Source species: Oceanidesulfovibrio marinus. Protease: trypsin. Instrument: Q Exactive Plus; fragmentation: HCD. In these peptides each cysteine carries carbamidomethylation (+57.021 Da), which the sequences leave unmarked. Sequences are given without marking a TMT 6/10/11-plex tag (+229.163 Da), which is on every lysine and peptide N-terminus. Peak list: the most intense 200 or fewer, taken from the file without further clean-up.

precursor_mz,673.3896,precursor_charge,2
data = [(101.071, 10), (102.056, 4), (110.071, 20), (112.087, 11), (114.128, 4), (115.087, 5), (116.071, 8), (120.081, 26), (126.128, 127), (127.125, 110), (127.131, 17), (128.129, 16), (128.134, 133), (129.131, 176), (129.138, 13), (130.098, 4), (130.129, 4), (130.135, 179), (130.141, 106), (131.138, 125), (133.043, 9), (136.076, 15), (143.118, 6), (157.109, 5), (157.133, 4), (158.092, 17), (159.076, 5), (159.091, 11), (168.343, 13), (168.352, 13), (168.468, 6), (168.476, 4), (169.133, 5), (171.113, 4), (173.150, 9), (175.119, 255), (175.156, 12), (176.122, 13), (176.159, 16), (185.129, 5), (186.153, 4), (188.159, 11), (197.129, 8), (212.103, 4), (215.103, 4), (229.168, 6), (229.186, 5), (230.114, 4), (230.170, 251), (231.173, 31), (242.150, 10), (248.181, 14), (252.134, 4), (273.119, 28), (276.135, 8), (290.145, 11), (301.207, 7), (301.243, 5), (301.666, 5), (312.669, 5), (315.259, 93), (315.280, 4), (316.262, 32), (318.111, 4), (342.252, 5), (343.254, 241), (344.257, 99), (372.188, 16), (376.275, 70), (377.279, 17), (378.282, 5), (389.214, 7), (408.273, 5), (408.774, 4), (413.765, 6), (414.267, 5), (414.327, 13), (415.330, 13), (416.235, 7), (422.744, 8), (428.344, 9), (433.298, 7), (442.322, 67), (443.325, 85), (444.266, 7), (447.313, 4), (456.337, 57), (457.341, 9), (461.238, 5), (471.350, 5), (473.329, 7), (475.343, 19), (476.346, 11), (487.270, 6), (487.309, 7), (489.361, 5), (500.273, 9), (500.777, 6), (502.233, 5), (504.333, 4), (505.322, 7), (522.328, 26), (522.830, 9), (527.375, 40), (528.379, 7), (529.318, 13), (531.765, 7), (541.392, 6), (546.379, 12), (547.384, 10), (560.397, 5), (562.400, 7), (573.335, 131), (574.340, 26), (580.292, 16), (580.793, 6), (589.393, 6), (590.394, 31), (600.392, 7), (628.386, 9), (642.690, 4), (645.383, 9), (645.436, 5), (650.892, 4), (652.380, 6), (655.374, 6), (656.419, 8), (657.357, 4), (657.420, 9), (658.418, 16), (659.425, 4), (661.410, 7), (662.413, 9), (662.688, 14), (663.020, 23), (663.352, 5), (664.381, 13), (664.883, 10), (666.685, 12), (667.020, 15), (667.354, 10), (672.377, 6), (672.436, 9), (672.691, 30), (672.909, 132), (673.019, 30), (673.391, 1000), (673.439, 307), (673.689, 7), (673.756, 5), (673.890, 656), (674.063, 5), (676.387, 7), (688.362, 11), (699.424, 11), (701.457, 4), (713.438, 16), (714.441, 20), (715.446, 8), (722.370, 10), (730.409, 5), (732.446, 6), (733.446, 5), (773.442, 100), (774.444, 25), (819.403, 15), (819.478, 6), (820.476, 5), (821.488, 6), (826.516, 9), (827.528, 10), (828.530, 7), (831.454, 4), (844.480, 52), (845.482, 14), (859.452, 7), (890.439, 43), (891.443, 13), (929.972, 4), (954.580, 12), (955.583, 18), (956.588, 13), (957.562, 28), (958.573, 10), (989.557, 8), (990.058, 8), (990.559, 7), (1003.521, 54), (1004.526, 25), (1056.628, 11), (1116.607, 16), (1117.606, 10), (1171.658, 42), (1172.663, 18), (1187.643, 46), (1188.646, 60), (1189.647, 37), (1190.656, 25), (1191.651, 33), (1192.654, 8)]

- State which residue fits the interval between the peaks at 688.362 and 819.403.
  gap=131.041; residue=methionine (M); residue mass=131.040

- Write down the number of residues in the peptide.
  Residues: 10.

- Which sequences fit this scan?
  LIAMDAIVDR [99%]

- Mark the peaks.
  673.391 [precursor(2+)], 175.119 [y1], 230.170 [whole tag], 343.254 [b1], 130.135 [tag reporter], 129.131 [tag reporter], 128.134 [tag reporter], 573.335 [y5], 126.128 [tag reporter], 131.138 [tag reporter], 127.125 [tag reporter], 130.141 [tag reporter], 773.442 [b5], 344.257 [b1 isotope], 315.259 [a1], 456.337 [b2], 1003.521 [y9], 844.480 [b6], 890.439 [y8], 1171.658 [b9], 527.375 [b3], 316.262 [a1 isotope], 231.173 [whole tag isotope], 957.562 [b7], 273.119 [y2-17], 574.340 [y5 isotope], 774.444 [b5 isotope], 1004.526 [y9 isotope], 1172.663 [b9 isotope], 127.131 [tag reporter], 158.092 [y1-17], 372.188 [y3-17], 128.129 [tag reporter], 658.418 [b4], 819.403 [y7], 845.482 [b6 isotope], 891.443 [y8 isotope], 129.138 [tag reporter], 664.381 [precursor-18(2+)], 176.122 [y1 isotope], 112.087 [Imm-R-17], 290.145 [y2], 688.362 [y6], 1056.628 [b8], 958.573 [b7 isotope], 664.883 [precursor-18(2+) isotope], 457.341 [b2 isotope], 428.344 [a2], 389.214 [y3], 528.379 [b3 isotope], 185.129 [internal IA], 157.109 [y1-18], 215.103 [internal VD], 318.111 [internal AMD], 157.133 [internal IA-28], 659.425 [b4 isotope], 130.129 [tag reporter]

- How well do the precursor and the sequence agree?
  The theoretical value, m/z 673.3892, yields a relative error of +0.6 ppm.